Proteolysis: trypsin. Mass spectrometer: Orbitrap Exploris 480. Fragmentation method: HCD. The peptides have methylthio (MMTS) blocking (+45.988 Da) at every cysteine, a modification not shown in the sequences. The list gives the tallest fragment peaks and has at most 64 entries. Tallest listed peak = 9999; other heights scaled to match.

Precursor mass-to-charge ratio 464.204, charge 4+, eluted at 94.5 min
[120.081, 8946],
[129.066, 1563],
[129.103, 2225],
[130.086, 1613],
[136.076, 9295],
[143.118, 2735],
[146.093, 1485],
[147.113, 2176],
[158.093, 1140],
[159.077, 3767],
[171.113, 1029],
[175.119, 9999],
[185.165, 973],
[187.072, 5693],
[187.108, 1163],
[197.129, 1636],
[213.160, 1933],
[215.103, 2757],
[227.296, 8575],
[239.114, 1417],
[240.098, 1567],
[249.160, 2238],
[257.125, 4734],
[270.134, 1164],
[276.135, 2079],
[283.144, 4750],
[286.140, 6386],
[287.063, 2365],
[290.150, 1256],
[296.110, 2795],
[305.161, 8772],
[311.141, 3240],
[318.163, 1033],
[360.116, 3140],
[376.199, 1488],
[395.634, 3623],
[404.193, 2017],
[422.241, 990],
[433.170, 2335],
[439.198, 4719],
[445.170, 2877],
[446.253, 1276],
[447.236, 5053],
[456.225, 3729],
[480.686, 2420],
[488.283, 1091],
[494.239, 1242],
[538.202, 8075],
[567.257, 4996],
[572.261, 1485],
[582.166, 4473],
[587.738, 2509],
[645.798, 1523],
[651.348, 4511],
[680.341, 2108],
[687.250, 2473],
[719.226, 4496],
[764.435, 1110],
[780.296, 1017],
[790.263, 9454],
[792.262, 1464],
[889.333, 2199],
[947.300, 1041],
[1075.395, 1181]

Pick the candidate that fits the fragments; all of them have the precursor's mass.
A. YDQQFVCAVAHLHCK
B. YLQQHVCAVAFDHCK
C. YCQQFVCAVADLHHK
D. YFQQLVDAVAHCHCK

Chosen: D (YFQQLVDAVAHCHCK).

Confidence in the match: very strong
Annotation:
- 120.081: immonium F
- 129.103: y1-H2O+
- 130.086: y1-NH3+
- 136.076: immonium Y
- 143.118: int AV-CO
- 147.113: y1+
- 159.077: int DA-CO
- 171.113: int AV
- 185.165: int LV-CO
- 187.072: int DA
- 187.108: int VD-CO
- 213.160: int LV
- 215.103: int VD
- 257.125: int QQ
- 276.135: int FQ
- 283.144: a2+
- 286.140: int VDA
- 287.063: int HC
- 296.110: y2+
- 311.141: b2+
- 360.116: y5++
- 395.634: y6++
- 404.193: int FQQ
- 433.170: y3+
- 439.198: b3+
- 445.170: y7++
- 480.686: y8++
- 538.202: y9++
- 567.257: b4+
- 582.166: y4+
- 587.738: y10++
- 680.341: b5+
- 719.226: y5+
- 790.263: y6+
- 889.333: y7+
- 1075.395: y9+